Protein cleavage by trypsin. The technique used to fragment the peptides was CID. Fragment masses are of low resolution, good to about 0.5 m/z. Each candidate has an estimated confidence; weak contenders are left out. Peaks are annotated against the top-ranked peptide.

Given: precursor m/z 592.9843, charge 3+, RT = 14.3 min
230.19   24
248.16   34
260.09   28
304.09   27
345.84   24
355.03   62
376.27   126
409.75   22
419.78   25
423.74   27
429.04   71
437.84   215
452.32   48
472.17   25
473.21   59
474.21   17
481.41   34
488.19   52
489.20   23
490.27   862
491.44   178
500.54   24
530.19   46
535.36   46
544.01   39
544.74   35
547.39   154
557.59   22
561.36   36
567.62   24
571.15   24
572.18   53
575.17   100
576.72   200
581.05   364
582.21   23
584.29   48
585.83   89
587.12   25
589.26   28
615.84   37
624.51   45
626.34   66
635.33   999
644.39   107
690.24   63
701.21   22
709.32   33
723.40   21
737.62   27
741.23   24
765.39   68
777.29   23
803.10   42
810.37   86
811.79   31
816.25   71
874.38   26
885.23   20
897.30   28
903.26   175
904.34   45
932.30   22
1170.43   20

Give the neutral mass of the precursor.
The expression (m/z − 1.00728) × 3 evaluates to 1775.931 Da.

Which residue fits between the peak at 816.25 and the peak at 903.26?
The gap amounts to 87.01; the matching residue is serine (S) at residue mass 87.03.

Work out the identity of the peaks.
376.27 y1 +K[TMT6plex]; 490.27 y2 +N; 589.26 y3 +V; 690.24 y4 +T; 777.29 y5 +S; 874.38 y6 +P; 437.84 y6++; 481.41 y7++ +S; 615.84 y10++ +PGD; 547.39 b3 +[TMT6plex]-EST; 816.25 b6 +PGD; 903.26 b7 +S; 452.32 b7++; 626.34 b4-H2O; 1170.43 b10-H2O; 585.83 b10-H2O++; 635.33 b11-H2O++; 644.39 b4 or b11++; 491.44 y2 M+1; 904.34 b7 M+1

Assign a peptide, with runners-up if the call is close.
[TMT6plex]-ESTPGDSPSTVNK[TMT6plex] (very high)

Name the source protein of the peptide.
Ubiquitin-associated protein 2 (UBAP2, Q5T6F2), residues 467 to 479.